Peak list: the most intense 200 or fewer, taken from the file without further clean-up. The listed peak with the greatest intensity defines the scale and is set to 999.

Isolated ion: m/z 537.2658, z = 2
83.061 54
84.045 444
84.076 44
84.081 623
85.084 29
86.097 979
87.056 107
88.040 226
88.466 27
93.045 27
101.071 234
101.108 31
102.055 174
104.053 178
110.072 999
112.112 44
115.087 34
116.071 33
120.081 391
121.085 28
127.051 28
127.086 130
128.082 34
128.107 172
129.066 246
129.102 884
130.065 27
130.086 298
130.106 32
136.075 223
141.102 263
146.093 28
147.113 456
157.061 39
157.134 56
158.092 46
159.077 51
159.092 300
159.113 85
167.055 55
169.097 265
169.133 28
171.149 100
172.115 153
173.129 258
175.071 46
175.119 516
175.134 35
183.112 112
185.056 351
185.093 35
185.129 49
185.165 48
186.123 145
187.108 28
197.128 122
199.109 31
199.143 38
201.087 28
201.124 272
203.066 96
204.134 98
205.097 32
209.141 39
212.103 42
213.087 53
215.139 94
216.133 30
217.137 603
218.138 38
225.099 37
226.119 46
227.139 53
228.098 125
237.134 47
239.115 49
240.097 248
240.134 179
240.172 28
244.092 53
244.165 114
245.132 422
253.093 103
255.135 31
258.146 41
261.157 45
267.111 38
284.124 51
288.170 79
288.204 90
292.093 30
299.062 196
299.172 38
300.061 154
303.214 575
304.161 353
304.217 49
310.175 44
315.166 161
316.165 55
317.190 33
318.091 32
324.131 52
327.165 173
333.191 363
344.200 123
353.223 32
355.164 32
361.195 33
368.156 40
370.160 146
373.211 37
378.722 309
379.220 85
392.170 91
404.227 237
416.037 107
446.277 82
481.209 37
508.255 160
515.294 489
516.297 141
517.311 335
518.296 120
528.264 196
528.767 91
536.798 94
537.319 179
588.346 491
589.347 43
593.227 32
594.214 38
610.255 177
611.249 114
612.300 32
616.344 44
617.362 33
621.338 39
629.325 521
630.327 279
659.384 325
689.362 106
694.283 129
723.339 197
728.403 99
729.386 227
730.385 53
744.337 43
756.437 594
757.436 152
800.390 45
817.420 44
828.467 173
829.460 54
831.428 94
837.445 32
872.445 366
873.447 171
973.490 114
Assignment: DSDPAALSAAR
Assignment confidence: very strong
Chemical formula: C43H72N14O18
Calculated monoisotopic mass: 1072.5149 Da
Intensity explained: 23%
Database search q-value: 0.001
Protein: Thymus-specific serine protease (DPMN_171777, A0A9D4E1T4)
Position in protein: 459-469
Neutral mass: 1072.517 Da
Fragment ions: 86.10: immonium L/I | 756.44: y8 | 175.12: y1 | 588.35: y6 | 185.06: b2-H2O | 517.31: y5 | 659.38: y7 | 378.72: y8++ | 404.23: y4 | 88.04: a1 | 528.26: p-H2O++ | 240.13: PAA internal | 757.44: y8 isotope | 203.07: b2 | 528.77: p-H2O++ isotope | 379.22: y8++ isotope | 284.12: DPA internal | 158.09: y1-NH3 | 175.07: a2 | 589.35: y6 isotope | 317.19: y3 | 355.16: DPAA internal | 318.09: b3

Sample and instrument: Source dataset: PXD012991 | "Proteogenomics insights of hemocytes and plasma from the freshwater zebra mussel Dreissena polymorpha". Sample from Dreissena polymorpha. Proteins run briefly into SDS-PAGE, excised as a single band, trypsin digested; peptides analysed by LC-MS/MS on a Q Exactive HF. The proteins were cleaved with trypsin.